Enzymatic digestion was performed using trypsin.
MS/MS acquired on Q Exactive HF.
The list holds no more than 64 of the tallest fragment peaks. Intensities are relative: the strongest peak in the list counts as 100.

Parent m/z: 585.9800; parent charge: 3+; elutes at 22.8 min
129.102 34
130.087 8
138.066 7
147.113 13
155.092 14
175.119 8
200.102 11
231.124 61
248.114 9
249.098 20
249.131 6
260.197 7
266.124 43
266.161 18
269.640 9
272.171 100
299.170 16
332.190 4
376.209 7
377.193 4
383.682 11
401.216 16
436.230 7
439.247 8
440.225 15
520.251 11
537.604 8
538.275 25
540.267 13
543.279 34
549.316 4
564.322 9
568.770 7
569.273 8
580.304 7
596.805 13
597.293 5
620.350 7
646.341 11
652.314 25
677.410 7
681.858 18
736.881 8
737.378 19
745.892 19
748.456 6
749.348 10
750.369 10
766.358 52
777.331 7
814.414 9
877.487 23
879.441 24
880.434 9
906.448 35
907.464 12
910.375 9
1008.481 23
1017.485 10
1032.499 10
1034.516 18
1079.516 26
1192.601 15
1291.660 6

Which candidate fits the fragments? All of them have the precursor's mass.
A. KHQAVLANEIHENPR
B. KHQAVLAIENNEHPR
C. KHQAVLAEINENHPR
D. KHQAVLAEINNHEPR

D
Matching b and y ions: 17 for A, 21 for B, 23 for C and 25 for D.

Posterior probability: 99%
Peak annotations:
175.119,y1
200.102,QA internal
249.131,b2-NH3
266.124,HQ internal
266.161,b2
269.640,y4^2+
272.171,y2
299.170,QAV internal
376.209,b3-H2O
377.193,b3-NH3
383.682,y6^2+
401.216,y3
436.230,HQAV internal
439.247,b8^2+
440.225,y7^2+
538.275,y4
540.267,y9^2+
543.279,y14^3+
564.322,b5
580.304,prec-NH3^3+
596.805,y10^2+
646.341,y11^2+
652.314,y5
677.410,b6
681.858,y12^2+
736.881,y13-H2O^2+
737.378,y13-NH3^2+
745.892,y13^2+
766.358,y6
814.414,y14^2+
877.487,b8
879.441,y7
1008.481,y8
1079.516,y9
1192.601,y10
1291.660,y11